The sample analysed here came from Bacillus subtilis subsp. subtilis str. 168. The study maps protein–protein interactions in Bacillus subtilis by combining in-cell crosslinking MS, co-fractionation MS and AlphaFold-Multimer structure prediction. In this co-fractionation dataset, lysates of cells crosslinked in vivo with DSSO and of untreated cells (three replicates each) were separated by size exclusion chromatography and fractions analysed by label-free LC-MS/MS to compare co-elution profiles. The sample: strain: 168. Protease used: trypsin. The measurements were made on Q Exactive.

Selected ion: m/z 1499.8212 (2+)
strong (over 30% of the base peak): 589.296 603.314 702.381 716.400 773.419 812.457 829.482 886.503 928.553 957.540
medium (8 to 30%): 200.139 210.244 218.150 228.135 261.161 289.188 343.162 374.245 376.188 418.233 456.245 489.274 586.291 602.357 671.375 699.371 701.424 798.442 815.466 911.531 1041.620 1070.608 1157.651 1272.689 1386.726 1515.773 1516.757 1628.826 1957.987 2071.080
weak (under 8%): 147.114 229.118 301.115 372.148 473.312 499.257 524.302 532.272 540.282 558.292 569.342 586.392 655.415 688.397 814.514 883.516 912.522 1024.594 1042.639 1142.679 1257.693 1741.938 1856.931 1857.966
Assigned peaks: y1 +K (147.114), y2 +A (218.150), y3 +A (289.188), y4 +E (418.233), y5 +N (532.272), y6 +G (589.296), y7 +I (702.381), y8 +A (773.419), y9 +L (886.503), y10 +A (957.540), y11 +L (1070.608), y12 +S (1157.651), y13 +D (1272.689), y14 +N (1386.726), y15 +E (1515.773), y17 +IL (1741.938), y19 +TD (1957.987), y20 +I (2071.080), b2 +NL (228.135), b3 +D (343.162), b4 +L (456.245), b5 +F (603.314), b6 +L (716.400), b7 +L (829.482), b8 +V (928.553), b9 +I (1041.620), b10 +T (1142.679), b11 +D (1257.693), b5-NH3 (586.291), b6-NH3 (699.371), b7-NH3 (812.457), b8-NH3 (911.531), b9-NH3 (1024.594), a2 (200.139), int LD (229.118), int LF (261.161), int GNE (301.115), int LFL (374.245), int DLF (376.188), int FLLV (473.312), int LDLF (489.274)
Proposed peptide: NLDLFLLVITDILENDSLALAIGNEAAK
Conf.: 99%
Monoisotopic mass: 2997.6274 Da | Error: +0.1 ppm | Explained intensity: 82% | Cleavages seen: 25 of 27 | Protein match: Manganese-dependent inorganic pyrophosphatase (ppaC, P37487) | Residues: 246-273 | Measured neutral mass: 2997.628 Da